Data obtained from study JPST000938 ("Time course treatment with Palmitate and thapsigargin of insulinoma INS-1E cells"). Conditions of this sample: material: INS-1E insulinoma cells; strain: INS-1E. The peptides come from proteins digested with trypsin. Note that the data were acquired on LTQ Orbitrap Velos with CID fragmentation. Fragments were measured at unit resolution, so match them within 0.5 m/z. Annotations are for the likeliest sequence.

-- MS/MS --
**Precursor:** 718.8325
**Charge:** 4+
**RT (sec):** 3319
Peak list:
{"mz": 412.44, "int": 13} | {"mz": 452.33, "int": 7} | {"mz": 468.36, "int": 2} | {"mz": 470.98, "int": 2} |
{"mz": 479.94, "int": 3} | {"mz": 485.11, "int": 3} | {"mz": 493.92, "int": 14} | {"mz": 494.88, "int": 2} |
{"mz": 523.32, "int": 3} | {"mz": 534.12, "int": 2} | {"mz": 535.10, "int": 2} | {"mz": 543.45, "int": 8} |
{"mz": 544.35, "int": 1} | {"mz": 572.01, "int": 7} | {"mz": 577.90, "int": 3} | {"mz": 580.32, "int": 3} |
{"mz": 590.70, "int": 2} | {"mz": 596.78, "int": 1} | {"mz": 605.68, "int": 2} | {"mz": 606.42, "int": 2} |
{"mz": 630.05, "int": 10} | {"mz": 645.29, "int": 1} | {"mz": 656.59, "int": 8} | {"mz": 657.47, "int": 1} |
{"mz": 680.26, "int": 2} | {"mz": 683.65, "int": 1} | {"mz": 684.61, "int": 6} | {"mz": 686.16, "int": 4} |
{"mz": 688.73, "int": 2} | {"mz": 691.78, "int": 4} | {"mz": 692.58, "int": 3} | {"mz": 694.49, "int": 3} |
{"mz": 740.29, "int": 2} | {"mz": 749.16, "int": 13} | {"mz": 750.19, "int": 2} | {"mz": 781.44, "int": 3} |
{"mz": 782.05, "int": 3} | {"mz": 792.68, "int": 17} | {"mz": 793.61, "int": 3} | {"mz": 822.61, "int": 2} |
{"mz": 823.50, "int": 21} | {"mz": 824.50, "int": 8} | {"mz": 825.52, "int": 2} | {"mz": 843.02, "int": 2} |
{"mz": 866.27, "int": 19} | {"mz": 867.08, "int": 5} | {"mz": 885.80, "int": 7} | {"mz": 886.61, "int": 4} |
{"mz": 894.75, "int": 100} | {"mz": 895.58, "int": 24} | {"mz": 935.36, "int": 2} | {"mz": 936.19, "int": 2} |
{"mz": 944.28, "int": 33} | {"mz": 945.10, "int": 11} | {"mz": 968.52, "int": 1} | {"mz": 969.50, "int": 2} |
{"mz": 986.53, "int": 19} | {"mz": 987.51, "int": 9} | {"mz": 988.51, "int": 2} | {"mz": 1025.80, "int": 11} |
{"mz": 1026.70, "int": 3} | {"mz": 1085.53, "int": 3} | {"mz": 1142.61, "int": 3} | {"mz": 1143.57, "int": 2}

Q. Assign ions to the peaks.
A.
894.75 y16++
944.28 y17++
823.50 b5+
986.53 b6+
866.27 y15++
792.68 y14++
493.92 b6++ or y13-H2O+++
412.44 b5++
749.16 y13++
1025.80 y18++
630.05 y17+++
987.51 b6+ iso1
543.45 b7++
824.50 b5+ iso1
656.59 y11++
452.33 b1+
694.49 b4+
1142.61 b8+
781.44 b12++
523.32 b2+
1085.53 b7+
580.32 b3+
1143.57 b8+ iso1

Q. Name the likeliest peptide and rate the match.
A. (+304.21)-M(+15.99)AGNEYVGFSNATFQSERESGDR
Match confidence: 0.99
Close rivals: none

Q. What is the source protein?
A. Glutaminase kidney isoform, mitochondrial (Gls, P13264, Rattus norvegicus), residues 370 to 392.